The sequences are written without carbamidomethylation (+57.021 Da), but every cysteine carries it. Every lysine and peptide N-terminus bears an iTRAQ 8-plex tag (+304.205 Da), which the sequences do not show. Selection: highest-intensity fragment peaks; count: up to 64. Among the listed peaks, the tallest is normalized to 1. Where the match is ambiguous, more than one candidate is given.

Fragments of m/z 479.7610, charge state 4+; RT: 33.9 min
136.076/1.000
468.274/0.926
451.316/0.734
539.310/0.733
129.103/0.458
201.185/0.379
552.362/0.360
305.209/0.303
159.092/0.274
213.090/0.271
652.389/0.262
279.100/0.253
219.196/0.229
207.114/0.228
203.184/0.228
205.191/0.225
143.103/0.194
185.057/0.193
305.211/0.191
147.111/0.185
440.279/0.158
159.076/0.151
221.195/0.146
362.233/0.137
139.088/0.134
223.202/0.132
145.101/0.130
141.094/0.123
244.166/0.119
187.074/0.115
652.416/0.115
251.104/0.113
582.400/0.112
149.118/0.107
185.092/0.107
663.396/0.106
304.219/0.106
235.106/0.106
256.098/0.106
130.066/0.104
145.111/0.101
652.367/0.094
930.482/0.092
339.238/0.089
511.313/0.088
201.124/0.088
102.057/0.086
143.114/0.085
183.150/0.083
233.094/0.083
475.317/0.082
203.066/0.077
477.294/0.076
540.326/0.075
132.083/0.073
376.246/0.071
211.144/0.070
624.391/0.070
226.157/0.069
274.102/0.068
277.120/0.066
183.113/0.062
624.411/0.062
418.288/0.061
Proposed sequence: YALYDASFETK
Certainty: firm
Theoretical neutral mass: 1915.0189 Da
Precursor error: -2.1 ppm
Share of listed intensity explained: 40%
Bonds covered: 6 of 10
Source protein: ADF-H domain-containing protein (DSTN, A0ABI7VVZ3)
Location: 99-109
Taxon: Felis catus
Precursor neutral mass: 1915.015 Da
Residues whose order the peaks leave open: Y4-D5, A6-E9
Peak identities: imm Y (136.076), b1 (468.274), y1 (451.316), b2 (539.310), y2 (552.362), b3 (652.389), whole tag (305.211), a1 (440.279), y3-H2O (663.396), b5 (930.482), a2 (511.313), int. DAS (274.102)

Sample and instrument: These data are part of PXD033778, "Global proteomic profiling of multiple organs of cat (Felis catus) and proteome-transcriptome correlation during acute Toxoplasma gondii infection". The sample material stems from Felis catus. Digestion of the proteins employed trypsin. The data come from TripleTOF 5600.